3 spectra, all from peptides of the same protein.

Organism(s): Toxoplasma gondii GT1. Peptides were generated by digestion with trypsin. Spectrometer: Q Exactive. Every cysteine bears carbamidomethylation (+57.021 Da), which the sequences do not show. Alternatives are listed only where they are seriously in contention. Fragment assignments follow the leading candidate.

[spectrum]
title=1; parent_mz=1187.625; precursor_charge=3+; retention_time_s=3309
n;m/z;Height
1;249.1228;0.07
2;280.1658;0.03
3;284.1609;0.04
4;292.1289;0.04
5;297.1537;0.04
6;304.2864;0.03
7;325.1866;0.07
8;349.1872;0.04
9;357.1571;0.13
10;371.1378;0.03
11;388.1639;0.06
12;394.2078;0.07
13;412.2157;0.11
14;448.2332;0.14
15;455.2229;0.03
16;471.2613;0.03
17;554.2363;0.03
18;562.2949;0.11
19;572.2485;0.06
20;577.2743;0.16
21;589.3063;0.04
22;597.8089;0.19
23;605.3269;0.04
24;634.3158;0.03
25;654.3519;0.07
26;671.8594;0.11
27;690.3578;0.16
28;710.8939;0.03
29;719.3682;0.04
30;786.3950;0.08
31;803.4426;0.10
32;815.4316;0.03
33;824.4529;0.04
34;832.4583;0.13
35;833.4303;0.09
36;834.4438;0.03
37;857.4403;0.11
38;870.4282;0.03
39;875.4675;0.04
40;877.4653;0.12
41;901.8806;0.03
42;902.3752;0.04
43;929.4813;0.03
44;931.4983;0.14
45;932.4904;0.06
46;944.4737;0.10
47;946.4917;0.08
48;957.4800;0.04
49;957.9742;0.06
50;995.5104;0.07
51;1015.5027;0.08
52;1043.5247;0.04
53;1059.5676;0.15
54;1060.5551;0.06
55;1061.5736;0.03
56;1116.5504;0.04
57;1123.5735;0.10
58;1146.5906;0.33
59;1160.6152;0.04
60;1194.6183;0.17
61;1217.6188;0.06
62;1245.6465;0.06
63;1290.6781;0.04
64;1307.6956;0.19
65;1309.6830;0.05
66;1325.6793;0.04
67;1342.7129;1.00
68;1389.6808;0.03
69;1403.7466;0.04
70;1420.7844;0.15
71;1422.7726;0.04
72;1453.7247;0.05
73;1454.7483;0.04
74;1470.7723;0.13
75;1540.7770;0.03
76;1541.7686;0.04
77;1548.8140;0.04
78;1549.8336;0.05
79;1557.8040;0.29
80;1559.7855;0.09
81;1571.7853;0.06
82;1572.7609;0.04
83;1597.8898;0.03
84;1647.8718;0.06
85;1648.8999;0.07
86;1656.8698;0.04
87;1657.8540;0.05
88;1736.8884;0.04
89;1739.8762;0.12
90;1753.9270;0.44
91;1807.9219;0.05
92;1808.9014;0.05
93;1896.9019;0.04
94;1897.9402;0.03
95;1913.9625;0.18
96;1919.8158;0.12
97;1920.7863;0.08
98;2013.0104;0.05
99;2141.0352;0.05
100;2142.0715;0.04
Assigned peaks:
* 448.2332 = y3 +CIR
* 577.2743 = y4 +E
* 690.3578 = y5 +L
* 803.4426 = y6 +L
* 931.4983 = y7 +Q
* 1059.5676 = y8 +Q
* 1146.5906 = y9 +S
* 1245.6465 = y10 +V
* 1342.7129 = y11 +P
* 671.8594 = y11^2+
* 1470.7723 = y12 +Q
* 1557.8040 = y13 +S
* 1656.8698 = y14 +V
* 1753.9270 = y15 +P
* 877.4653 = y15^2+
* 1913.9625 = y16 +C
* 957.4800 = y16^2+
* 2013.0104 = y17 +V
* 249.1228 = b2 +TF
* 605.3269 = b5 +IKD
* 719.3682 = b6 +N
* 832.4583 = b7 +I
* 995.5104 = b8 +Y
* 1123.5735 = b9 +Q
* 562.2949 = b9^2+
* 1194.6183 = b10 +A
* 597.8089 = b10^2+
* 1307.6956 = b11 +L
* 654.3519 = b11^2+
* 1420.7844 = b12 +I
* 710.8939 = b12^2+
* 824.4529 = b14^2+ +QV
* 1807.9219 = b15 +C
* 1325.6793 = y11-NH3
* 1540.7770 = y13-NH3
* 1736.8884 = y15-NH3
* 1647.8718 = y28-H2O^2+
* 815.4316 = b7-NH3
* 1290.6781 = b11-NH3
* 1403.7466 = b12-NH3
* 284.1609 = int PVS
* 292.1289 = int YQ
* 325.1866 = int QPV
* 357.1571 = int VCP
* 388.1639 = int QVC
* 412.2157 = int PVSQ
* 957.9742 = y16^2+ M+1
* 1541.7686 = y13-NH3 M+1
Best match: TFIKDNIYQALIQVCPVSQPVSQQLLECIR
Certainty: 99%

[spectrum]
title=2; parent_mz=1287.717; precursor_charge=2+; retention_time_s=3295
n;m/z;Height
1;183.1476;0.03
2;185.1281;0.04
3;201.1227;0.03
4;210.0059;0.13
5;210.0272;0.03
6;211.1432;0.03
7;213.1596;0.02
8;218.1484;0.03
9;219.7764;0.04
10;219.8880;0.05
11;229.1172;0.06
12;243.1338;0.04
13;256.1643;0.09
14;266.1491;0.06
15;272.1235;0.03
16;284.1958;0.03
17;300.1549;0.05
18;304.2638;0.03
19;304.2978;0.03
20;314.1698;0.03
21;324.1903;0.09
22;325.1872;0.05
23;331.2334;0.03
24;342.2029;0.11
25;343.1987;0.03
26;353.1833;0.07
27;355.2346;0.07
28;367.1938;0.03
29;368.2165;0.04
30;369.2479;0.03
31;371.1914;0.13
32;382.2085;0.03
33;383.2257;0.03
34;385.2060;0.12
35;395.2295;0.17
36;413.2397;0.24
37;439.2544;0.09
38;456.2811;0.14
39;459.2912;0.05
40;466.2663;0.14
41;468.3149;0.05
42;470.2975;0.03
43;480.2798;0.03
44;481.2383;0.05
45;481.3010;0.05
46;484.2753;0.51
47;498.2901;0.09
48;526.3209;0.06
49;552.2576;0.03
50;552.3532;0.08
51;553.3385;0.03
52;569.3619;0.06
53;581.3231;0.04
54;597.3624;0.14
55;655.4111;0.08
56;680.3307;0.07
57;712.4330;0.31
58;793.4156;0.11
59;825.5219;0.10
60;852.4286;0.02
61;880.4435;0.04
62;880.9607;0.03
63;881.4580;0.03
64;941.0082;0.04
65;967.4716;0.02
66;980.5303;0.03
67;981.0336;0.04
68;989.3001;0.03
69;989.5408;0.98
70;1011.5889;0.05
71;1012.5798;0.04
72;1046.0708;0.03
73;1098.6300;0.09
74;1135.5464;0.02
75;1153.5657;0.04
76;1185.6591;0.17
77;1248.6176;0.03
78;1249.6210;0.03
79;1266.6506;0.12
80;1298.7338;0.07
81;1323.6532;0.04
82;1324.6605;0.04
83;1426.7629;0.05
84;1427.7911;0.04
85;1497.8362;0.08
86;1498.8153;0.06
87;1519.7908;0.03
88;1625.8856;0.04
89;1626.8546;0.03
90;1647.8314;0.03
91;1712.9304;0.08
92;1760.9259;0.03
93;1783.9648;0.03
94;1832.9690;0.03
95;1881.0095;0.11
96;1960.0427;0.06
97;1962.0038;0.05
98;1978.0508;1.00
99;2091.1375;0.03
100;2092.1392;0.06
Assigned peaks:
* 218.1484 = y2 +AK
* 331.2334 = y3 +L
* 459.2912 = y4 +Q
* 655.4111 = y6 +PV
* 712.4330 = y7 +G
* 825.5219 = y8 +L
* 1011.5889 = y9 +W
* 1098.6300 = y10 +S
* 1185.6591 = y11 +S
* 1298.7338 = y12 +I
* 1497.8362 = y14 +AQ
* 1625.8856 = y15 +Q
* 1712.9304 = y16 +S
* 1783.9648 = y17 +A
* 1881.0095 = y18 +P
* 941.0082 = y18^2+
* 1978.0508 = y19 +P
* 989.5408 = y19^2+
* 2091.1375 = y20 +L
* 1046.0708 = y20^2+
* 229.1172 = b2 +EV
* 342.2029 = b3 +L
* 413.2397 = b4 +A
* 484.2753 = b5 +A
* 597.3624 = b6 +L
* 1960.0427 = y19-H2O
* 980.5303 = y19-H2O^2+
* 981.0336 = y19-NH3^2+
* 324.1903 = b3-H2O
* 395.2295 = b4-H2O
* 466.2663 = b5-H2O
* 201.1227 = a2
* 456.2811 = a5
* 569.3619 = a6
* 183.1476 = int LP-CO
* 185.1281 = int LA
* 211.1432 = int LP
* 213.1596 = int VL
* 256.1643 = int LAA
* 266.1491 = int PPA
* 284.1958 = int VLA
* 325.1872 = int PVQ
* 353.1833 = int PPAS
* 355.2346 = int VLAA
* 369.2479 = int LAAL
* 382.2085 = int GPVQ
* 481.2383 = int PPASQ
* 2092.1392 = y20 M+1
Best match: EVLAALPPASQAQISSWLGPVQLAK
Certainty: 99%

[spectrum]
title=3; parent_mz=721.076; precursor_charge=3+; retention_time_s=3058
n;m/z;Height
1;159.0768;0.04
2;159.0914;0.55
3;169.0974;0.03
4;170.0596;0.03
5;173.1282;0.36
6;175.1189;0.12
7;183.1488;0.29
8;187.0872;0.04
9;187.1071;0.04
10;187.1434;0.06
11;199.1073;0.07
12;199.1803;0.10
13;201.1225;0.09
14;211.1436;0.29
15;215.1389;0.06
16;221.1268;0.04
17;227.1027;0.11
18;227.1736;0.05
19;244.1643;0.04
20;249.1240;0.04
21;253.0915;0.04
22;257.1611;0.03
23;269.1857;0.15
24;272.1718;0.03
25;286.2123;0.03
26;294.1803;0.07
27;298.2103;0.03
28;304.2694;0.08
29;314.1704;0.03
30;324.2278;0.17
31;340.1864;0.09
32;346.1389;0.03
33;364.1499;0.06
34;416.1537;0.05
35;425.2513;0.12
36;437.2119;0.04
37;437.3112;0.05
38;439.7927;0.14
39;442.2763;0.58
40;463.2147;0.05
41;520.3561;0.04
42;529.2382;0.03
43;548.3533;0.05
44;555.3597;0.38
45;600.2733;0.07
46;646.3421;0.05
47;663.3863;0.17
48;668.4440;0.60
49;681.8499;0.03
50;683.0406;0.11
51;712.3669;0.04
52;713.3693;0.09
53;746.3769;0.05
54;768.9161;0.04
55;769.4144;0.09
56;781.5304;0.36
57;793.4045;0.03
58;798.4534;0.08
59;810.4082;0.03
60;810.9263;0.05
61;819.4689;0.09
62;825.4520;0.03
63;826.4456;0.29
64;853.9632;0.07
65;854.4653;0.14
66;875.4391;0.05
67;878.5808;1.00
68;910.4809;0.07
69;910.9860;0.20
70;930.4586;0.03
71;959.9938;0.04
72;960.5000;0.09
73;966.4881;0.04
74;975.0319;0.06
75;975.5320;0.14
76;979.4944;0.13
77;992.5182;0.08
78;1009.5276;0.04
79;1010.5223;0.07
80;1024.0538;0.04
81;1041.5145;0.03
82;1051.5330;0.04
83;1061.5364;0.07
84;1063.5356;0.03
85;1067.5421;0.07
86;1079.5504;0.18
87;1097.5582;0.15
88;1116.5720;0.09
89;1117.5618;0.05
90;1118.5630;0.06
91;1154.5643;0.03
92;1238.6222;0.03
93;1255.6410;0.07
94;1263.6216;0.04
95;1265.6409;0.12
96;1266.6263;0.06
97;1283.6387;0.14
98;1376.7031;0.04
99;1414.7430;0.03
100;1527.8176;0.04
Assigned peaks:
* 175.1189 = y1 +R
* 442.2763 = y4 +PAV
* 555.3597 = y5 +L
* 668.4440 = y6 +L
* 781.5304 = y7 +L
* 878.5808 = y8 +P
* 439.7927 = y8^2+
* 227.1736 = b2 +LI
* 298.2103 = b3 +A
* 548.3533 = b5 +LH
* 663.3863 = b6 +D
* 826.4456 = b7 +Y
* 1010.5223 = b9 +PS
* 1097.5582 = b10 +S
* 1283.6387 = b11 +W
* 257.1611 = y2-NH3
* 425.2513 = y4-NH3
* 992.5182 = b9-H2O
* 1079.5504 = b10-H2O
* 1265.6409 = b11-H2O
* 681.8499 = b12-H2O^2+
* 199.1803 = a2
* 520.3561 = a5
* 798.4534 = a7
* 1255.6410 = a11
* 169.0974 = int PA
* 183.1488 = int PL-CO
* 211.1436 = int PL
* 253.0915 = int HD
* 324.2278 = int PLL
* 416.1537 = int HDY
* 437.2119 = int ALHD
* 437.3112 = int PLLL
* 529.2382 = int LHDY
* 159.0914 = imm W
Best match: LIALHDYPSSWPLLLPAVR
Certainty: 99%

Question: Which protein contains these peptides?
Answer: Importin-beta N-terminal domain-containing protein (TGGT1_223540, S7UWB9).

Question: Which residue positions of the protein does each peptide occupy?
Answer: TFIKDNIYQALIQVCPVSQPVSQQLLECIR (105-134), LIALHDYPSSWPLLLPAVR (135-153), EVLAALPPASQAQISSWLGPVQLAK (1051-1075).

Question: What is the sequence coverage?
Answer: Of 1095 residues, they cover 74 (7%).